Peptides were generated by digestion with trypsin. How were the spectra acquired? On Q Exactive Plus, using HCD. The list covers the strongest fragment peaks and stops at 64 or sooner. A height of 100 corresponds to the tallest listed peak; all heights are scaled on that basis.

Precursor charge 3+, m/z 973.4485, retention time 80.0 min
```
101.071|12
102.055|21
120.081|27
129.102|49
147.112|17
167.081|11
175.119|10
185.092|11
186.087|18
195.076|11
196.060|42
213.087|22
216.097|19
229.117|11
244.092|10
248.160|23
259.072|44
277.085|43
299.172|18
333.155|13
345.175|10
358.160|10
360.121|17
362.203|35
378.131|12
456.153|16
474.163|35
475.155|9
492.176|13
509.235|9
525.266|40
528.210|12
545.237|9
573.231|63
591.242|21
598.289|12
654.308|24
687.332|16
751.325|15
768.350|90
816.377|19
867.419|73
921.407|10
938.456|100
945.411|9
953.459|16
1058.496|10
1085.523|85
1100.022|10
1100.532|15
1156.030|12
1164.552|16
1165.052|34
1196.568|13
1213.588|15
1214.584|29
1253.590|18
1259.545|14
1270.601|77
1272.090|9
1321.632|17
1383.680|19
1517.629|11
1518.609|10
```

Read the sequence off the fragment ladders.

The precursor, m/z 973.4485 with charge state 3+, has neutral mass 2917.324 Da.

Stepping through the y ions from the C-terminus, beginning from water plus a proton (19.018):
y1 147.112: +128.094 = K
y2 248.160: +101.048 = T
y3 362.203: +114.043 = N
y4 525.266: +163.063 = Y
y5 654.308: +129.042 = E
y6 768.350: +114.042 = N
y7 867.419: +99.069 = V
y8 938.456: +71.037 = A
y9 1085.523: +147.067 = F
y10 1213.588: +128.065 = Q
y11 1270.601: +57.013 = G
y12 1383.680: +113.079 = L/I
From the last y ion to the intact peptide (MH+): 1534.65 = residues left unassigned

b series (read from the N-terminus; start 1.007, a proton):
b2 277.085: +276.078 = a gap that could be E + M(+15.99)
b3 378.131: +101.046 = T
b4 492.176: +114.045 = N
b5 591.242: +99.066 = V

b 591.242 plus y 1383.680 differs from the neutral mass plus two protons by 944.42 = residues left unassigned

That gives [gap 276.078]TNV[gap 944.42]LGQFAVNEYNTK; these steps do not settle the rest. Leu and Ile weigh the same, so both are written L.

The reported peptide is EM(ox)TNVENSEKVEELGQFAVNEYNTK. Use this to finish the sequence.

276.078 = EM(ox) (calculated 276.078)
944.42 = ENSEKVEE (calculated 944.409)
Its calculated mass is 2917.329 Da, and the precursor gives 2917.324.

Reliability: 99%
Peak identities:
101.071	immonium Q
102.055	a1
120.081	immonium F
129.102	y1-18
147.112	y1
186.087	int(GQ)
213.087	b2-64
216.097	int(TN)
229.117	int(VE)
244.092	int(EN)
248.160	y2
259.072	b2-18
277.085	b2
299.172	int(LGQ)
333.155	int(GQF)
345.175	y3-17
358.160	int(VEE)
360.121	b3-18
362.203	y3
378.131	b3
474.163	b4-18
492.176	b4
525.266	y4
573.231	b5-18
591.242	b5
598.289	y10-18^2+
654.308	y5
751.325	y6-17
768.350	y6
867.419	y7
938.456	y8
1085.523	y9
1100.022	y19^2+
1100.532	y19^2+ M+1
1156.030	y20-17^2+
1164.552	y20^2+
1165.052	y20^2+ M+1
1213.588	y10
1259.545	b11-18
1270.601	y11
1321.632	y23^2+
1383.680	y12
1517.629	b13-18
1518.609	b13-17